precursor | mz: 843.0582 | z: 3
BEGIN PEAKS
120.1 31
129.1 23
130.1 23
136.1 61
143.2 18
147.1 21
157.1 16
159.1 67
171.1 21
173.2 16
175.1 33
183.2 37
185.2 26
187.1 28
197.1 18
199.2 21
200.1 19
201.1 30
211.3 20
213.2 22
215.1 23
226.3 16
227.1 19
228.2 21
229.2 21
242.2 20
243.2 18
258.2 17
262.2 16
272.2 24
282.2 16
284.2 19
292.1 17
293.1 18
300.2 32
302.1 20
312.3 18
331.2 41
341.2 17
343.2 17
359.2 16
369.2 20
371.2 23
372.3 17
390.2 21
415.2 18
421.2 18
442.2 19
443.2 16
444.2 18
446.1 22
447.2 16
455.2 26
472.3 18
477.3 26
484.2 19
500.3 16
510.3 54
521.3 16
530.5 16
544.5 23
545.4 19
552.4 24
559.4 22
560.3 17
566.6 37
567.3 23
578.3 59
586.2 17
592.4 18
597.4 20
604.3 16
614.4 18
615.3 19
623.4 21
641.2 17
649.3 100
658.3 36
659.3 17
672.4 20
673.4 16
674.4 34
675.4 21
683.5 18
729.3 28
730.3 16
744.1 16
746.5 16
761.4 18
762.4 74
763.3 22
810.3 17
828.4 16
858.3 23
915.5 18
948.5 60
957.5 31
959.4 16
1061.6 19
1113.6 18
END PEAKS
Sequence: GAYEMAWSQQENALWLATSQSR
Match confidence: very high, 99%
Elemental formula: C110H163N31O36S | Monoisotopic mass: 2526.1598 Da | Mass error: -2.8 ppm | Bond coverage: 13 of 21 | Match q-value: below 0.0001 | Precursor neutral mass: 2526.153 Da
Fragment ions: y1 175.1; y2 262.2; y3 390.2; y4 477.3; y5 578.3; y6 649.3; y7 762.4; y8 948.5; y9 1061.6; b2 129.1; b3 292.1; b4 421.2; b11++ 641.2; y1-H2O 157.1; imm. Y 136.1; imm. W 159.1; y7 isotope 763.3

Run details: Sample conditions: organism: Salmonella enterica serovar Typhimurium; material: cells; medium: M9CA medium with glucose. Protein digestion was performed with trypsin. MS/MS acquired on Orbitrap Fusion Lumos. Fragments were measured at unit resolution, so match them within 0.5 m/z.